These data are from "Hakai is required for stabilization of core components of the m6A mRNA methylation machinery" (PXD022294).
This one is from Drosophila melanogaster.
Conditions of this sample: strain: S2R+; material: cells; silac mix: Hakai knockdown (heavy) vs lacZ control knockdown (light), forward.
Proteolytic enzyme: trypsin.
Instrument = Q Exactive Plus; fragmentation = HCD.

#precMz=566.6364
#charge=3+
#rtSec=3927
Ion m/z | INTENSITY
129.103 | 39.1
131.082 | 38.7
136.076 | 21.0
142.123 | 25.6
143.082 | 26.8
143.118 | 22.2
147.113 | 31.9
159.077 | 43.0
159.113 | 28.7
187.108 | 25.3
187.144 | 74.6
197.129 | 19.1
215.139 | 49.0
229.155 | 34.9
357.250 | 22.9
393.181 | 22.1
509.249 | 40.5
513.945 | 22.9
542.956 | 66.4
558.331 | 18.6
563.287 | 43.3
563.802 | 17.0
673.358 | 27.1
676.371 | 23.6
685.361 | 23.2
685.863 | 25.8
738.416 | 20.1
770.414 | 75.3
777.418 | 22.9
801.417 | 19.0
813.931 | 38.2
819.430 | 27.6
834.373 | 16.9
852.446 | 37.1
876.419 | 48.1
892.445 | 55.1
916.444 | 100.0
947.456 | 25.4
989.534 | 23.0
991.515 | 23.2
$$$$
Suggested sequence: ASGLDKHGLDSM(+15.99)LPIK
Assignment confidence: 0.99
Modified residues: oxidation on M12
Share of listed intensity explained: 39%
Backbone bonds with an ion: 8 of 15
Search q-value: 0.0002
Protein: Dipeptidase B, isoform A (Dip-B, Q9VFQ9)
Residues: 461-476
Residues whose order the peaks leave open: G3-L4, D5-K6, G8-L9, D10-L13, P14-I15
Peak identities: 129.10 [y1-H2O+]; 131.08 [a2+]; 147.11 [y1+]; 159.08 [b2+]; 357.25 [y3+]; 513.95 [y14+++]; 542.96 [y15+++]; 563.80 [y10++]; 685.36 [y12++]; 685.86 [y12++ isotope]; 738.42 [y14-CH4SO++]; 770.41 [y14++]; 801.42 [y7-H2O+]; 813.93 [y15++]; 819.43 [y7+]; 989.53 [y9+]